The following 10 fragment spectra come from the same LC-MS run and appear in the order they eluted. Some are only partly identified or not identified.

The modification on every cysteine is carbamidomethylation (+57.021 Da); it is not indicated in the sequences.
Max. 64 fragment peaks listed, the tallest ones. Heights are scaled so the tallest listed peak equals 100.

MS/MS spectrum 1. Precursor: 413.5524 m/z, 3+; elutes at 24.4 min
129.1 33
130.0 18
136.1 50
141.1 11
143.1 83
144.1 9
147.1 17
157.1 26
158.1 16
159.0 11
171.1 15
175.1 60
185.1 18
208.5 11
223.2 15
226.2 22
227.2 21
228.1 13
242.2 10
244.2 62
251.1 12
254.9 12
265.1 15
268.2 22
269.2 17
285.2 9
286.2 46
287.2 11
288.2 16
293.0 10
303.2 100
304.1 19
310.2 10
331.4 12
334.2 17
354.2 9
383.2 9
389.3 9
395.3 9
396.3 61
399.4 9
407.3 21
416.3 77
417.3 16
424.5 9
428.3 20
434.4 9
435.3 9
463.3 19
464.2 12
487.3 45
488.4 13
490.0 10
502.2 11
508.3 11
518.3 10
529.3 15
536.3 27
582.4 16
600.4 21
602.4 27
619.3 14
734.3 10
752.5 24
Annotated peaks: {"136.1": "Imm-Y", "175.1": "y1", "226.2": "b2-18", "244.2": "b2", "286.2": "y2-17", "303.2": "y2", "389.3": "b3-18", "407.3": "b3", "416.3": "y3", "417.3": "y3 M+1", "487.3": "y4", "488.4": "y4 M+1", "518.3": "b4-18", "536.3": "b4", "602.4": "y5", "752.5": "b6"}
Likeliest peptide: TK[+14.0157]YETDAIQR - fairly high, 90%

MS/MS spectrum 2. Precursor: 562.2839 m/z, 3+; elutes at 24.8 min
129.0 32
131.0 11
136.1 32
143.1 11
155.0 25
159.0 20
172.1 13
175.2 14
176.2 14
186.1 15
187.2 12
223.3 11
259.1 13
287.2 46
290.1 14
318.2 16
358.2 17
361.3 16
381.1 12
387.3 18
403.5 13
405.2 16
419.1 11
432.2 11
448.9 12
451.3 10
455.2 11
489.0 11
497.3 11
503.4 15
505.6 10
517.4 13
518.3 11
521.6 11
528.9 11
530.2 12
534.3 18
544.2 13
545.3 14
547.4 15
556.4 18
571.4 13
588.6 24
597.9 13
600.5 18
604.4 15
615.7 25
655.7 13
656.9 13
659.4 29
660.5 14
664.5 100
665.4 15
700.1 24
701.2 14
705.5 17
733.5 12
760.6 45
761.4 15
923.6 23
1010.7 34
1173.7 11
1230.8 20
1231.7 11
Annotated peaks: {"129.0": "y1-18", "131.0": "a2 or y2(2+)", "136.1": "Imm-Y", "159.0": "b2", "259.1": "a3 or y4(2+)", "287.2": "b3", "358.2": "b4", "403.5": "y3", "455.2": "b5", "517.4": "y4", "528.9": "y15(3+)", "556.4": "prec-18(3+)", "571.4": "y5-17", "588.6": "y5", "659.4": "y6", "660.5": "y6 M+1", "664.5": "y12(2+)", "700.1": "y13(2+)", "760.6": "y7", "761.4": "y7 M+1", "923.6": "y8", "1010.7": "y9", "1173.7": "y10", "1230.8": "y11", "1231.7": "y11 M+1"}
Likeliest peptide: TGQAPGYSYTAANK[+14.0157]NK - medium, 80%; TGQAPGYSYTAANKNK[+14.0157] - very low, 5%
Positional isomers that this scan does not fully resolve.

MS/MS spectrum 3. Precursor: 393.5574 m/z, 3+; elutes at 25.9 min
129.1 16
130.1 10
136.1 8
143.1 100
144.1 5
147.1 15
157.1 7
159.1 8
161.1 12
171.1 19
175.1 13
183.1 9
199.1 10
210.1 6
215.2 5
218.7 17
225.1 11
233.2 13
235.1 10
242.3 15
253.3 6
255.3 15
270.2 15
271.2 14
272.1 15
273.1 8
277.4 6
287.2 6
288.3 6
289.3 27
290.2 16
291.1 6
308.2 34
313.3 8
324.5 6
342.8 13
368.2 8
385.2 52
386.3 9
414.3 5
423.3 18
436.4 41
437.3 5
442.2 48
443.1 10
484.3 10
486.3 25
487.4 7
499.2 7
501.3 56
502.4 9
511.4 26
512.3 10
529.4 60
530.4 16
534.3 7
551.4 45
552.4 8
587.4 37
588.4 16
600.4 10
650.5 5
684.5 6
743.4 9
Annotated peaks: {"129.1": "a1 or y1-18", "147.1": "y1", "218.7": "y3(2+)", "242.3": "a2", "270.2": "b2", "289.3": "y2", "368.2": "b3-17", "385.2": "b3", "386.3": "b3 M+1", "414.3": "a4", "436.4": "y3", "437.3": "y3 M+1", "442.2": "b4", "443.1": "b4 M+1", "529.4": "b5", "530.4": "b5 M+1", "534.3": "y4-17", "551.4": "y4", "552.4": "y4 M+1", "650.5": "y5", "743.4": "b7"}
Likeliest peptide: RLDGSVDFK[+14.0157]K - medium, 80%; RLDGSVDFKK[+14.0157] - very low, 5%
Positional isomers that this scan does not fully resolve.

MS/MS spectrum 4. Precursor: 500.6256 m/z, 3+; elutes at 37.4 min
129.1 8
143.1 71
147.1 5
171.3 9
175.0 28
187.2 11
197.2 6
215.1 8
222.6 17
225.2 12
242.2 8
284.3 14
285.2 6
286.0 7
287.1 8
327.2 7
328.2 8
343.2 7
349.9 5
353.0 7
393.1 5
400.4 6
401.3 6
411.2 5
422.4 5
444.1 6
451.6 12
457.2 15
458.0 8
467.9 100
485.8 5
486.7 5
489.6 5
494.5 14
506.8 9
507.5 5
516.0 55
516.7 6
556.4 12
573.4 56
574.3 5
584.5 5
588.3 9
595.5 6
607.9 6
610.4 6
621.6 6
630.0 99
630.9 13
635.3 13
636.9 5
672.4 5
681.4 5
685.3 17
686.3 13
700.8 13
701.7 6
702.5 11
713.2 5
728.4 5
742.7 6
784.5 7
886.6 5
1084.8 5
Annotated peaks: {"175.0": "y1", "222.6": "y3(2+)", "225.2": "b2-17", "242.2": "b2", "327.2": "a3", "451.6": "y7(2+)", "467.9": "y11(3+)", "506.8": "y8-18(2+)", "516.0": "y8(2+)", "556.4": "y4-17", "573.4": "y4 or y9(2+)", "630.0": "y10(2+)", "681.4": "b6-18", "685.3": "y5-17", "700.8": "y11(2+)", "702.5": "y5"}
Likeliest peptide: VK[+14.0157]IDQTVEELRR - fairly high, 90%

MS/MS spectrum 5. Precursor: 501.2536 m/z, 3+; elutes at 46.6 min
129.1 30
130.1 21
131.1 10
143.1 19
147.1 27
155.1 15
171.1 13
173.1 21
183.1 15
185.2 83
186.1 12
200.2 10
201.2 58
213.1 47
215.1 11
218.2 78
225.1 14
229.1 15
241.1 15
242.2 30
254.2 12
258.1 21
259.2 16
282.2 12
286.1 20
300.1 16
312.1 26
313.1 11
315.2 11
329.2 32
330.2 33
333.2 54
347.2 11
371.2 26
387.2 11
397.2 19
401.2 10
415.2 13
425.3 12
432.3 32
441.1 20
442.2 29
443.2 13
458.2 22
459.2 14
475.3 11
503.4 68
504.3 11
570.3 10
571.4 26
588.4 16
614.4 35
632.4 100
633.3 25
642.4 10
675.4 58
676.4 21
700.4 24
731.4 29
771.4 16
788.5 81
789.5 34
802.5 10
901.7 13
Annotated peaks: {"129.1": "y1-18", "147.1": "y1", "200.2": "y2-18", "201.2": "y2-17", "218.2": "y2", "225.1": "b2-17", "242.2": "b2", "315.2": "y3-18", "333.2": "y3", "371.2": "b3", "415.2": "y4-17", "425.3": "b4-17", "432.3": "y4", "442.2": "b4", "503.4": "y5", "504.3": "y5 M+1", "571.4": "b5", "614.4": "y6-18", "632.4": "y6", "633.3": "y6 M+1", "700.4": "b6", "731.4": "y7", "771.4": "b7", "802.5": "y8"}
Likeliest peptide: LQEAEEAVEAVN[+0.9840]AK - high, 99%

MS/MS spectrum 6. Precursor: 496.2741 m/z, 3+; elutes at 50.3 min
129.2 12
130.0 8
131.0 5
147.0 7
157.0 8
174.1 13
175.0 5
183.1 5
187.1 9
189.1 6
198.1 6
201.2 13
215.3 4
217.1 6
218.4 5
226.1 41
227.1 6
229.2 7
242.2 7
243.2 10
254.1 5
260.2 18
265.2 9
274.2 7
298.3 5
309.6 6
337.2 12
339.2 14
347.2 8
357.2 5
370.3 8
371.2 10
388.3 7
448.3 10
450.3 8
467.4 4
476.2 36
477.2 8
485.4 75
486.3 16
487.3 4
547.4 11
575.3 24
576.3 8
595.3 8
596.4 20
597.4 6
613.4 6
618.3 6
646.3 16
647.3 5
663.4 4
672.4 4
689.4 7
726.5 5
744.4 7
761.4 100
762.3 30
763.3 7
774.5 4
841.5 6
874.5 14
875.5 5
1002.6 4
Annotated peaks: {"129.2": "a1 or y1-18", "174.1": "b2(2+)", "242.2": "y2-18", "243.2": "y2-17 or y4(2+)", "260.2": "y2", "347.2": "b2", "370.3": "y3-18", "371.2": "y3-17", "388.3": "y3", "448.3": "a3", "467.4": "y4-18", "476.2": "b3", "477.2": "b3 M+1", "485.4": "y4", "486.3": "y4 M+1", "547.4": "a4", "575.3": "b4", "576.3": "b4 M+1", "595.3": "y5-18", "596.4": "y5-17", "597.4": "y5-17 M+1", "613.4": "y5", "618.3": "a5", "646.3": "b5", "647.3": "b5 M+1", "726.5": "y6", "744.4": "b6-17", "761.4": "b6", "762.3": "b6 M+1", "841.5": "y7", "874.5": "b7", "875.5": "b7 M+1", "1002.6": "b8"}
Likeliest peptide: RW[+3.9949]EVADLQPQLK - fairly high, 90%

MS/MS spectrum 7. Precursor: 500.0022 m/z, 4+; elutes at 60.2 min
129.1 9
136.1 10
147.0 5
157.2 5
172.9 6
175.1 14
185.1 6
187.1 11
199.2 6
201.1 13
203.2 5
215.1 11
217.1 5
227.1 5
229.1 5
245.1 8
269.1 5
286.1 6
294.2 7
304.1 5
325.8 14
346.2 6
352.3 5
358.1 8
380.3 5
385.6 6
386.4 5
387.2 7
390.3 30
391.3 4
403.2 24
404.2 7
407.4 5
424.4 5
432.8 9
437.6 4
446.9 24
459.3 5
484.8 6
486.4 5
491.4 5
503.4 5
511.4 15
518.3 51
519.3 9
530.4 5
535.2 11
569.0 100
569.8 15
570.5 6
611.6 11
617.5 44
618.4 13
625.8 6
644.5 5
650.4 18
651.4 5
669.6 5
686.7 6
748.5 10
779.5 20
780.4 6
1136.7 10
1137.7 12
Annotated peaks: {"157.2": "y1-18", "175.1": "y1", "294.2": "b2", "304.1": "y2", "325.8": "b5(2+)", "390.3": "b3-17 or b6(2+)", "403.2": "y3", "404.2": "y3 M+1", "407.4": "b3", "446.9": "b7(2+)", "511.4": "b8(2+)", "518.3": "y4", "519.3": "y4 M+1", "535.2": "b4", "569.0": "b9(2+)", "617.5": "y5", "618.4": "y5 M+1", "650.4": "b5", "651.4": "b5 M+1", "748.5": "y6", "779.5": "b6", "780.4": "b6 M+1", "1136.7": "b9"}
Likeliest peptide: HRLQN[+0.9840]EIEDLMVDVER - fairly high, 85%; HRLQ[+0.9840]NEIEDLMVDVER - very low, 10%
Positional isomers that this scan does not fully resolve.

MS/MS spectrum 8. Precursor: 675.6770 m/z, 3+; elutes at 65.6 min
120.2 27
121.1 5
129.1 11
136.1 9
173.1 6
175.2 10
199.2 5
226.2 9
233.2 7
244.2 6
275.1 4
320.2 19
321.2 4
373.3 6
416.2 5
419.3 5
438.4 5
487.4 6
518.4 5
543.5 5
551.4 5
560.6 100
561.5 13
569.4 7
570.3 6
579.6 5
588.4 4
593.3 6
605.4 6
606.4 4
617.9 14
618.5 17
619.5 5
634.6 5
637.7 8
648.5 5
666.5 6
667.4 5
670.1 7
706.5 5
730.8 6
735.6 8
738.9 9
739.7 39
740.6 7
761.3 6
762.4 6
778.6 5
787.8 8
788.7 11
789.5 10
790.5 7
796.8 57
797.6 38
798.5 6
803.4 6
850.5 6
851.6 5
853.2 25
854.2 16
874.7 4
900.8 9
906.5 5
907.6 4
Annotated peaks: {"120.2": "Imm-F", "175.2": "y1", "320.2": "b3", "416.2": "y4", "487.4": "y5", "560.6": "y10(2+)", "588.4": "b10(2+)", "617.9": "y11(2+) or b17(3+)", "637.7": "y17(3+) or b11-17(2+)", "739.7": "y13(2+)", "796.8": "y14(2+)", "850.5": "y8", "853.2": "y15(2+)", "906.5": "b8"}
Likeliest peptide: DGFIDKN[+0.9840]DLRDTFAALGR - fairly high, 90%

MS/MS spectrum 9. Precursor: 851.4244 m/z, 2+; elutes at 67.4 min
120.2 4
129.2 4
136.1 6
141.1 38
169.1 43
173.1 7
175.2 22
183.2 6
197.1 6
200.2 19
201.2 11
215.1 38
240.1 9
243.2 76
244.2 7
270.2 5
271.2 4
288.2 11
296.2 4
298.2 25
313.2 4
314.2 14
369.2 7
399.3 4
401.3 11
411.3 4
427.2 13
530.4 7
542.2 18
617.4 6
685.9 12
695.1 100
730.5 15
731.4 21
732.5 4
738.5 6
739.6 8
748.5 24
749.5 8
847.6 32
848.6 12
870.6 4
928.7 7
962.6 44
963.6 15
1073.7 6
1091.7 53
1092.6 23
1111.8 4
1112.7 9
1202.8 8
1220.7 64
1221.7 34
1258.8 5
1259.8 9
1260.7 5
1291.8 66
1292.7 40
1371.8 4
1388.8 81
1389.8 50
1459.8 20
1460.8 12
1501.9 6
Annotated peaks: {"175.2": "y1", "215.1": "a2", "243.2": "b2", "288.2": "y2", "296.2": "b3-18", "314.2": "b3", "401.3": "y3", "411.3": "b4", "530.4": "y4", "685.9": "y11-18(2+)", "695.1": "y11(2+)", "730.5": "y5-18 or y12(2+)", "731.4": "y5-17", "732.5": "y5-17 M+1", "748.5": "y5", "749.5": "y5 M+1", "847.6": "y6", "848.6": "y6 M+1", "962.6": "y7", "963.6": "y7 M+1", "1073.7": "y8-18", "1091.7": "y8", "1092.6": "y8 M+1", "1202.8": "y9-18", "1220.7": "y9", "1221.7": "y9 M+1", "1291.8": "y10", "1292.7": "y10 M+1", "1371.8": "y11-17", "1388.8": "y11", "1389.8": "y11 M+1", "1459.8": "y12", "1460.8": "y12 M+1"}
Likeliest peptide: LEAPAEEDVW[+31.9898]EILR - fairly high, 90%

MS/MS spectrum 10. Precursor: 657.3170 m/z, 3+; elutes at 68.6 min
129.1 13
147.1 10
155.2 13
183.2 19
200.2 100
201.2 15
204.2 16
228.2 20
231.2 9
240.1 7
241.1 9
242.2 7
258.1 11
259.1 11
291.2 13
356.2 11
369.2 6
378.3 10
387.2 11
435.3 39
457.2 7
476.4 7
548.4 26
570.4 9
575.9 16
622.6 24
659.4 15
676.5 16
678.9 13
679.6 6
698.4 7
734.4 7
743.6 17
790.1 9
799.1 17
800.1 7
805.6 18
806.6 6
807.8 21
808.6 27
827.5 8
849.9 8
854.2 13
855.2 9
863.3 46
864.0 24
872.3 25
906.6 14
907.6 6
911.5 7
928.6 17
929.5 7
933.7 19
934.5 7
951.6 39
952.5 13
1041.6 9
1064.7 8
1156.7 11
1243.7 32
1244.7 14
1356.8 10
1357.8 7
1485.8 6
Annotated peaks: {"129.1": "y1-18", "147.1": "y1", "200.2": "a2", "204.2": "y2", "228.2": "b2", "291.2": "y3", "356.2": "b3", "378.3": "y4", "435.3": "y5", "476.4": "b8(2+)", "548.4": "y6", "622.6": "y12(2+)", "659.4": "y7-17", "676.5": "y7", "678.9": "y13(2+)", "734.4": "y14-18(2+)", "743.6": "y14(2+)", "799.1": "y15-18(2+)", "805.6": "y8", "806.6": "y8 M+1", "807.8": "y15(2+)", "863.3": "y16-18(2+)", "872.3": "y16(2+)", "906.6": "y9", "907.6": "y9 M+1", "928.6": "y17(2+)", "951.6": "b8", "952.5": "b8 M+1", "1064.7": "b9", "1156.7": "y11", "1243.7": "y12", "1244.7": "y12 M+1", "1356.8": "y13", "1357.8": "y13 M+1", "1485.8": "y14"}
Likeliest peptide: NLQEEISDLTEQLGSSGK, carrying a sodium ion in place of a proton (+21.982 Da) at an undetermined site - fairly high, 90%

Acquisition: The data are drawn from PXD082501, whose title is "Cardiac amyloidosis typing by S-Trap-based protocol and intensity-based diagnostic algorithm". Organism(s): Homo sapiens. Proteolytic enzyme: trypsin. For these measurements the instrument was Orbitrap Fusion and fragmentation was done by HCD. Fragment m/z values are accurate only to about 0.5.